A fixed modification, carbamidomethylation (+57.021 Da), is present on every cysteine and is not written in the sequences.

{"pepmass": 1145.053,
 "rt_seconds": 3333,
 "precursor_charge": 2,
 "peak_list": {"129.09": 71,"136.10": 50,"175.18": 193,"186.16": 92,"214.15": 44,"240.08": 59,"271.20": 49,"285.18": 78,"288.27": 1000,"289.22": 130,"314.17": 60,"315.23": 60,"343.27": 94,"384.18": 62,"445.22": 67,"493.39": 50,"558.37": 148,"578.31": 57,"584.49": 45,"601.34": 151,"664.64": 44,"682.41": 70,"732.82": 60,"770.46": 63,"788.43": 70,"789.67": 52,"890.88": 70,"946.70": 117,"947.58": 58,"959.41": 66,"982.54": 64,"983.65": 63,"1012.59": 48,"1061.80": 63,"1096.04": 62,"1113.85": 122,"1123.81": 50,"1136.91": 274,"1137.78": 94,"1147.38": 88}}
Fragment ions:
129.09 a1
136.10 immonium Y
175.18 y1
186.16 a2
214.15 b2
271.20 y2-17
288.27 y2
343.27 b3
584.49 y5-17
601.34 y5
682.41 b6
1136.91 precursor-17^2
Hits:
* RGEPLENAETVYEAEPTDIR, 90%
Chemical formula: C97H153N27O37
Calculated mass: 2288.0921 Da
Intensity explained: 51%
Bond coverage: 6 of 19
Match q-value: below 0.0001
Source protein: Prolyl oligopeptidase family protein (MSMEG_0899, A0QQW4)
Location: 199-218
Residues whose order the peaks leave open: R1-G2, P4-E6, N7-E15, P16-D18

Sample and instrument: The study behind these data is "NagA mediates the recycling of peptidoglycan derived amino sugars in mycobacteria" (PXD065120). Sample species: Mycolicibacterium smegmatis. Sample details: material: whole cells; medium: Middlebrook 7H9; time: mid-exponential phase (OD600 0.8); genotype: wild type. Proteins were subjected to digestion with trypsin. The instrument was Orbitrap Fusion. Expect fragment mass errors of up to 0.5 m/z.